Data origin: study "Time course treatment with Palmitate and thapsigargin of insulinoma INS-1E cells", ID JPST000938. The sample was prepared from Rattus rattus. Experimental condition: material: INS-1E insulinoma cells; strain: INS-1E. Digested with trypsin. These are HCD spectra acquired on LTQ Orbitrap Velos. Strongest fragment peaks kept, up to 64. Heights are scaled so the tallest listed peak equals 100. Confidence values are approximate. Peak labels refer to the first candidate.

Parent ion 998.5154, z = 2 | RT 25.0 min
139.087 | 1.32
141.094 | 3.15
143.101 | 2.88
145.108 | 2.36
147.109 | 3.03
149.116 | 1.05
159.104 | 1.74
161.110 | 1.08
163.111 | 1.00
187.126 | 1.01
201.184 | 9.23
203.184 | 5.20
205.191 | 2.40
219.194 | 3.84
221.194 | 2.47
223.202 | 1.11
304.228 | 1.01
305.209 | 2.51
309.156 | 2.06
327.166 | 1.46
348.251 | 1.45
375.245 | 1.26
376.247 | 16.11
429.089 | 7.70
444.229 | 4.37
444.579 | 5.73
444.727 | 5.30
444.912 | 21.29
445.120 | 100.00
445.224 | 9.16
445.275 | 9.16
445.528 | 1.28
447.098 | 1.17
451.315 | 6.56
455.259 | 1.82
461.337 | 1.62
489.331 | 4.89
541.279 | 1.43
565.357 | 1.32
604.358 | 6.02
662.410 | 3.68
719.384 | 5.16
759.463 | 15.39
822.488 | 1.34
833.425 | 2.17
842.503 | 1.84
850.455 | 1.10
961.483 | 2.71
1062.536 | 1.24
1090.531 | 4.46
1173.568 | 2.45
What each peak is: {"intact tag": 305.209, "int(PPN)": 309.156, "a1": 348.251, "b1": 376.247, "y1": 451.315, "a2": 461.337, "b2": 489.331, "y2": 565.357, "b3": 604.358, "y3": 662.410, "b4": 719.384, "y4": 759.463, "b5": 833.425, "y5-CH4SO": 842.503, "b6": 961.483, "a7": 1062.536, "b7": 1090.531, "b8-CH4SO": 1173.568}
Best hit: (itraq8)-AIDDNQEM(ox)PPNK(itraq8) (very strong, 99%)
Mods: an iTRAQ 8-plex tag on the N-terminus, oxidation on M8 and an iTRAQ 8-plex tag on K12
Chemical formula: C70[13C]14H138N22[15N]2O29S
Calculated mass: 1995.0193 Da
Precursor mass error: -1.5 ppm
Intensity explained: 27%
Bond coverage: 11 of 11
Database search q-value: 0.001
Protein: THO complex subunit 2 (Thoc2, A0A0G2K8V3)
Protein positions: 912-923
Precursor neutral mass: 1995.016 Da